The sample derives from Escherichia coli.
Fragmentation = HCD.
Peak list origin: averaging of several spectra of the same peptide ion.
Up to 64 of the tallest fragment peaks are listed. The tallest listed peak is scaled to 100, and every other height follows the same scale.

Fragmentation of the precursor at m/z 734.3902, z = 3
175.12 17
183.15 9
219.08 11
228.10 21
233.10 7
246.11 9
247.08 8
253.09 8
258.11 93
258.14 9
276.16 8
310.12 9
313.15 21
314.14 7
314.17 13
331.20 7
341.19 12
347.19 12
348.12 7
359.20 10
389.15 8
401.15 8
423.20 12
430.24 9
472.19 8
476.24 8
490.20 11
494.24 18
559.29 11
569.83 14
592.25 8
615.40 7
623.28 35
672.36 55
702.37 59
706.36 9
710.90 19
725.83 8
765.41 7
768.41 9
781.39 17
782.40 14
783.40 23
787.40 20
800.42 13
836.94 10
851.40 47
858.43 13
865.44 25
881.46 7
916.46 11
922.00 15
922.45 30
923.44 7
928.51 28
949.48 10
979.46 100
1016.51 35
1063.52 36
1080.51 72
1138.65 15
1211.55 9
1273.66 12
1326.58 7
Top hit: GSTLLGHDPANPLKQPVEAEK - 99%
Formula: C96H157N27O32; Backbone bonds with an ion: 13 of 20; Stretches of unproven order: G1-T3, P9-A10, P12-L13, P16-V17, A19-K21
Peak labels: b3-H2O 228.10, b3 246.11, y2-H2O 258.14, GHD internal 310.12, a4 331.20, b4-H2O 341.19, y3 347.19, b4 359.20, LGHD internal 423.20, y4 476.24, y10++ 569.83, y6 672.36, y13++ 710.90, b15++ 765.41, y14++ 768.41, b8 781.39, y7-H2O 782.40, y7-NH3 783.40, y7 800.42, y15++ 836.94, y16++ 865.44, y17++ 922.00, y8 928.51, b10 949.48, b11 1063.52, y10 1138.65, b13 1273.66